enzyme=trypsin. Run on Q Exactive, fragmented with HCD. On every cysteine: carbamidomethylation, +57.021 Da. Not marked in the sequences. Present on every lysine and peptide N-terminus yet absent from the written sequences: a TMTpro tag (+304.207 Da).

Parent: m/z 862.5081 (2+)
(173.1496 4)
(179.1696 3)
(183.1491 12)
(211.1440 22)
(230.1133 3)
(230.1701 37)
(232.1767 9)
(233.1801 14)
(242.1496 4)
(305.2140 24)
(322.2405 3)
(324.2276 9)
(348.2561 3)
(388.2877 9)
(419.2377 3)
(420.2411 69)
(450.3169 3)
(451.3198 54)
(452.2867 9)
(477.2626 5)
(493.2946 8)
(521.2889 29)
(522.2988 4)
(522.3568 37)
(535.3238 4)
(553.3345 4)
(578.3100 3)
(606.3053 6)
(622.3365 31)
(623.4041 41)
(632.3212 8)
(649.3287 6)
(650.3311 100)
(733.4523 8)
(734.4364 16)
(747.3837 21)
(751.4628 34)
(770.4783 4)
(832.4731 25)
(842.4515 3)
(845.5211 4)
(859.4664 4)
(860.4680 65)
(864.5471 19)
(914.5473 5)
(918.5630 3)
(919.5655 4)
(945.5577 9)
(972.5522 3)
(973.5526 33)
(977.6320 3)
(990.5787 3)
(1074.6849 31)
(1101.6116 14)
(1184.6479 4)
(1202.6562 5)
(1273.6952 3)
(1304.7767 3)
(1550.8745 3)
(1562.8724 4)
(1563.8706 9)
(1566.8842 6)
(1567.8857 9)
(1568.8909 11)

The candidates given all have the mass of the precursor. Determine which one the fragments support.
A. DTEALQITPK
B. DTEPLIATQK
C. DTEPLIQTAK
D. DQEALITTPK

C = DTEPLIQTAK. Series b and y, matched ions: 7 for A, 13 for B, 17 for C and 4 for D.

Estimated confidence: confident
Fragment annotation: 650.3311 -> b3, 420.2411 -> b1, 860.4680 -> b5, 451.3198 -> y1, 623.4041 -> y3, 522.3568 -> y2, 751.4628 -> y4, 973.5526 -> b6, 622.3365 -> a3, 1074.6849 -> y7, 521.2889 -> b2, 832.4731 -> a5, 305.2140 -> intact tag, 211.1440 -> internal PL, 747.3837 -> b4, 864.5471 -> y5, 734.4364 -> y4-NH3, 1101.6116 -> b7, 183.1491 -> internal PL-CO, 324.2276 -> internal PLI, 945.5577 -> a6, 452.2867 -> internal PLIQ, 632.3212 -> b3-H2O, 733.4523 -> y4-H2O, 493.2946 -> a2, 1202.6562 -> b8, 553.3345 -> internal PLIQT, 242.1496 -> internal IQ, 1184.6479 -> b8-H2O, 1304.7767 -> y9, 842.4515 -> b5-H2O, 977.6320 -> y6, 1273.6952 -> b9, 230.1133 -> internal QT